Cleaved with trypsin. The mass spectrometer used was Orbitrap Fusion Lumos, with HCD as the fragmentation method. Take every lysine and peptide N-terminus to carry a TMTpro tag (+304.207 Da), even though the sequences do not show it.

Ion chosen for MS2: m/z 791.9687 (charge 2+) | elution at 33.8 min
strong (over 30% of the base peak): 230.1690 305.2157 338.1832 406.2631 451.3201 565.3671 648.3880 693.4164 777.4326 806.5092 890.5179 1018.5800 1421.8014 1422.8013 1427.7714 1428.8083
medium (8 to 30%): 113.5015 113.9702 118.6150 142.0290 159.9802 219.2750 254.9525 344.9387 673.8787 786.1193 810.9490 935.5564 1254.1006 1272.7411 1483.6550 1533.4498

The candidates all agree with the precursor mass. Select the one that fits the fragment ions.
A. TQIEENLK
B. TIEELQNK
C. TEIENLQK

Option B, TIEELQNK.

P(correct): 0.99
Explained peaks: 305.2157 = whole tag | 406.2631 = b1 | 451.3201 = y1 | 565.3671 = y2 | 648.3880 = b3 | 693.4164 = y3 | 777.4326 = b4 | 806.5092 = y4 | 890.5179 = b5 | 935.5564 = y5 | 1018.5800 = b6